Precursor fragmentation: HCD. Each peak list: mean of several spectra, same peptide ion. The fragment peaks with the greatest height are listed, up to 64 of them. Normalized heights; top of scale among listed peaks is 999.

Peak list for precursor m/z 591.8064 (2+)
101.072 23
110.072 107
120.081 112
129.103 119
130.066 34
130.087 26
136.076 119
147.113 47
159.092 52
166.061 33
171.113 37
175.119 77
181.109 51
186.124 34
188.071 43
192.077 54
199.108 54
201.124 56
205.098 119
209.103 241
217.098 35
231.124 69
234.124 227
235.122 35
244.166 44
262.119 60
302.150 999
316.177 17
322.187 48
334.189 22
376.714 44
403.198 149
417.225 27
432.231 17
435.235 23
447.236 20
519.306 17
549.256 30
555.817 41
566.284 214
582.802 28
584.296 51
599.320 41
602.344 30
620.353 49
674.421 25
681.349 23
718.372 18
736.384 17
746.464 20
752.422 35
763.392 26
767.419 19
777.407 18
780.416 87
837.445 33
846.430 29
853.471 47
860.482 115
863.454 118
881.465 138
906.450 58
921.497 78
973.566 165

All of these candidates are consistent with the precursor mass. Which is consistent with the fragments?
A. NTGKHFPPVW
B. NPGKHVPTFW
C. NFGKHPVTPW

C, namely NFGKHPVTPW.

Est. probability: 99%
Peak annotations:
- 302.150: y2
- 234.124: a2
- 566.284: b5-H2O
- 403.198: y3
- 881.465: b8
- 205.098: y1
- 863.454: b8-H2O
- 120.081: imm F
- 110.072: imm H
- 780.416: b7
- 921.497: y8
- 262.119: b2
- 201.124: int. VT
- 199.108: int. TP
- 159.092: imm W
- 584.296: b5
- 853.471: a8
- 599.320: y5
- 171.113: int. TP-CO
- 752.422: a7
- 235.122: int. HP
- 186.124: int. GK
- 582.802: prec-H2O^2
- 763.392: b7-NH3
- 435.235: int. HPVT
- 681.349: b6
- 334.189: int. HPV
- 447.236: b4
- 718.372: y6-H2O
- 736.384: y6
- 432.231: b8-H2O^2